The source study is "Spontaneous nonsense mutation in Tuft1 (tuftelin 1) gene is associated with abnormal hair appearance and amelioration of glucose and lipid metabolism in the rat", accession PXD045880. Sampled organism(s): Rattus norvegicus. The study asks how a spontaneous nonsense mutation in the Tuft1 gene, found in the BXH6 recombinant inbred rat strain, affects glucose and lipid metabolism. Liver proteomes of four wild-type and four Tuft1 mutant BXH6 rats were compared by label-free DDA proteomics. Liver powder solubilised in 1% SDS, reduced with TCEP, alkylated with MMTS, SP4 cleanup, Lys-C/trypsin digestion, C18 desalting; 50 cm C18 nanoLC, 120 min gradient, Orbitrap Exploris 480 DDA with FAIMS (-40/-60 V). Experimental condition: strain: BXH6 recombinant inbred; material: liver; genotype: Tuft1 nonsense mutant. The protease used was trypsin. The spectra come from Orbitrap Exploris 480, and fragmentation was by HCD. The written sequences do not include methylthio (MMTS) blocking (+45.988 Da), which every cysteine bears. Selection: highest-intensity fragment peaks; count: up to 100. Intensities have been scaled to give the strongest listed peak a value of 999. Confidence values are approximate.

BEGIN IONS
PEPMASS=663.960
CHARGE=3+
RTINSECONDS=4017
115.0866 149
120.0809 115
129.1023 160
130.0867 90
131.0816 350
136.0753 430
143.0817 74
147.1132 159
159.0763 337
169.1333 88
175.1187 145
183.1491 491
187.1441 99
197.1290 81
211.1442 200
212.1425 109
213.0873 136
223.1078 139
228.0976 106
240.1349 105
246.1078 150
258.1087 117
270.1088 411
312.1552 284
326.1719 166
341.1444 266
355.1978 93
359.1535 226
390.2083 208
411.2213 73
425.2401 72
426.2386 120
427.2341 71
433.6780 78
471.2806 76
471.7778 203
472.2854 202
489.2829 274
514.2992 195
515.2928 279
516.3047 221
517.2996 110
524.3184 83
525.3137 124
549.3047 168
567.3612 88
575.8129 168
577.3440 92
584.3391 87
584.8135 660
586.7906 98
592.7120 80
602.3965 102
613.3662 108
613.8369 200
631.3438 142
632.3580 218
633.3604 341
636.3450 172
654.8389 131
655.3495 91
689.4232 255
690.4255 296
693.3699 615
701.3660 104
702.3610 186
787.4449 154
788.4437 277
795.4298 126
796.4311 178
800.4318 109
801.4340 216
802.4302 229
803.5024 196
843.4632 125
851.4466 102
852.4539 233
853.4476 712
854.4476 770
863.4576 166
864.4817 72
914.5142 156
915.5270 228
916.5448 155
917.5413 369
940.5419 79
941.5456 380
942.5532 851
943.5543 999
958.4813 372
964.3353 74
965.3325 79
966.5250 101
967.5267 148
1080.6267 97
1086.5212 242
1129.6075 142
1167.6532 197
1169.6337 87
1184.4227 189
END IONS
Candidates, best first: {"M[Oxidation]VEHSQCSYGLGFVASGR": "90%"}
Mods: oxidation on M1; Molecular formula: C83H128N24O27S3; Calculated monoisotopic mass: 1988.8543 Da; Explained intensity: 15%; Order taken from the database: M1-S8, A15-G17
Peak assignments: y7+ 693.3699; imm Y 136.0753; b3-CH4SO+ 312.1552; y8-H2O+ 788.4437; y5+ 489.2829; y4+ 390.2083; b10+ 1184.4227; y6+ 636.3450; y9+ 863.4576; y1+ 175.1187; imm F 120.0809; b10++ 592.7120; b8+ 13C 965.3325; b8+ 964.3353